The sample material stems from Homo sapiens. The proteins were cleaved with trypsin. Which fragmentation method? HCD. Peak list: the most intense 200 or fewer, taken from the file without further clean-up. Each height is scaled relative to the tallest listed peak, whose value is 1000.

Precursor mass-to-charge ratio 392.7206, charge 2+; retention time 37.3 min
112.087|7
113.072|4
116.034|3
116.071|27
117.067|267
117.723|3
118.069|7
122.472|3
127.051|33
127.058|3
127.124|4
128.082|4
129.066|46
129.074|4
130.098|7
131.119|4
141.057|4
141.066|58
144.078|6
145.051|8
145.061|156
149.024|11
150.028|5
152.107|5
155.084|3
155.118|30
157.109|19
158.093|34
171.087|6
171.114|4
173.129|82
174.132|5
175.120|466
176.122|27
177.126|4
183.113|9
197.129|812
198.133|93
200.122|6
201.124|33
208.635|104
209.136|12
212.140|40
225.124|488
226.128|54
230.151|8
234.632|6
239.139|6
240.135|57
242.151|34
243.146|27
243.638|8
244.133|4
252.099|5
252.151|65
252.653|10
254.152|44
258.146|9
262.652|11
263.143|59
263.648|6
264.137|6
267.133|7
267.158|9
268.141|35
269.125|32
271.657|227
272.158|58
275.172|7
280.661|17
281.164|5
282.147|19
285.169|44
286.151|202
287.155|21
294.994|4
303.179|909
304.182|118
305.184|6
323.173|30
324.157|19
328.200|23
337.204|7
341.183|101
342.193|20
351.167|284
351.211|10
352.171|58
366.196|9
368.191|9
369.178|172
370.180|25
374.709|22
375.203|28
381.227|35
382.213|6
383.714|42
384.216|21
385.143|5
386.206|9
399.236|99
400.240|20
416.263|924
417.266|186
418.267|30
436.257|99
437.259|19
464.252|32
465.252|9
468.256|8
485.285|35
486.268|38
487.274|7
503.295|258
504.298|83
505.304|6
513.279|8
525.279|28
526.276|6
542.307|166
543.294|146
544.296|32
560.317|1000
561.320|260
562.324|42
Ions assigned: 175.120 -> y1 +R | 303.179 -> y2 +Q | 416.263 -> y3 +L | 503.295 -> y4 +S | 252.151 -> y4++ | 560.317 -> y5 +G | 280.661 -> y5++ | 337.204 -> y6++ +L | 225.124 -> b2 +[-17.0265]-QL | 282.147 -> b3 +G | 369.178 -> b4 +S | 157.109 -> y1-H2O | 158.093 -> y1-NH3 | 285.169 -> y2-H2O | 286.151 -> y2-NH3 | 399.236 -> y3-NH3 | 485.285 -> y4-H2O | 486.268 -> y4-NH3 | 243.146 -> y4-H2O++ | 243.638 -> y4-NH3++ | 542.307 -> y5-H2O | 543.294 -> y5-NH3 | 271.657 -> y5-H2O++ | 328.200 -> y6-H2O++ | 264.137 -> b3-H2O | 351.167 -> b4-H2O | 464.252 -> b5-H2O | 197.129 -> a2 | 254.152 -> a3 | 341.183 -> a4 | 383.714 -> precursor-H2O++ | 117.067 -> GS-CO internal | 127.051 -> GS-H2O internal | 145.061 -> GS internal | 171.114 -> LG internal | 173.129 -> SL-CO internal | 183.113 -> SL-H2O internal | 201.124 -> SL internal | 240.135 -> LGS-H2O internal | 242.151 -> LQ internal | 258.146 -> LGS internal | 386.206 -> GSLQ internal | 112.087 -> imm. R-NH3 | 118.069 -> GS-CO internal iso1 | 174.132 -> SL-CO internal iso1 | 176.122 -> y1 iso1 | 177.126 -> y1 iso2 | 198.133 -> a2 iso1 | 226.128 -> b2 iso1 | 252.653 -> y4++ iso1 | 272.158 -> y5-H2O++ iso1 | 281.164 -> y5++ iso1 | 287.155 -> y2-NH3 iso1 | 304.182 -> y2 iso1 | 305.184 -> y2 iso2 | 352.171 -> b4-H2O iso1 | 370.180 -> b4 iso1 | 384.216 -> precursor-H2O++ iso1 | 400.240 -> y3-NH3 iso1 | 417.266 -> y3 iso1 | 418.267 -> y3 iso2 | 465.252 -> b5-H2O iso1 | 487.274 -> y4-NH3 iso1 | 504.298 -> y4 iso1 | 505.304 -> y4 iso2 | 544.296 -> y5-NH3 iso1 | 561.320 -> y5 iso1 | 562.324 -> y5 iso2
First choice: [-17.0265]-QLGSLQR (99%)
Precursor error: +3.5 ppm | Bond coverage: 6 of 6 | Taxon: Homo sapiens | Measured neutral mass: 783.427 Da